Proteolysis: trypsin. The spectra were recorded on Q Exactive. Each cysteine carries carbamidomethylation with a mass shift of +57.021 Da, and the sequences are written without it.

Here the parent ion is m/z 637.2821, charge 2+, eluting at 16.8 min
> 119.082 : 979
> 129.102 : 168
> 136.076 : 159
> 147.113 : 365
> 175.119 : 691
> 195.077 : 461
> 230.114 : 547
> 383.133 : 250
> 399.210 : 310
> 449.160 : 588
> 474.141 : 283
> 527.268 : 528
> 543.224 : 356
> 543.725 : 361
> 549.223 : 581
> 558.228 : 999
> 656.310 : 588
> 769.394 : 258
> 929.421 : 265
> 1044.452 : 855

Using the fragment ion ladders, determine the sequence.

Taking the precursor at m/z 637.2821 with its charge of 2+, we get a neutral mass of 1272.550 Da.

y series, reading in from the C-terminus, initial value water plus a proton (19.018):
y1 175.119: +156.101 = R
y3 399.210: +224.091 = a gap (could be H + S, in either order)
y4 527.268: +128.058 = Q
y5 656.310: +129.042 = E
y6 769.394: +113.084 = L/I
y7 929.421: +160.027 = C(+57.02)
y8 1044.452: +115.031 = D
The gap from the last y ion to the whole peptide (MH+) is 229.10, which corresponds to a gap (could be Q + T, in either order)

What the steps support is [229.10]DCLEQ[224.091]R; they leave the rest open. Leu and Ile weigh the same, so both are written L.

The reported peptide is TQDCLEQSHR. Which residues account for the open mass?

TQ accounts for the 229.10 gap (calc. 229.106).
SH accounts for the 224.091 gap (calc. 224.091).
Calculated mass 1272.552 Da; observed 1272.550 Da.

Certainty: 99%
Peaks accounted for:
175.119 → y1
399.210 → y3
527.268 → y4
656.310 → y5
769.394 → y6
929.421 → y7
1044.452 → y8
230.114 → b2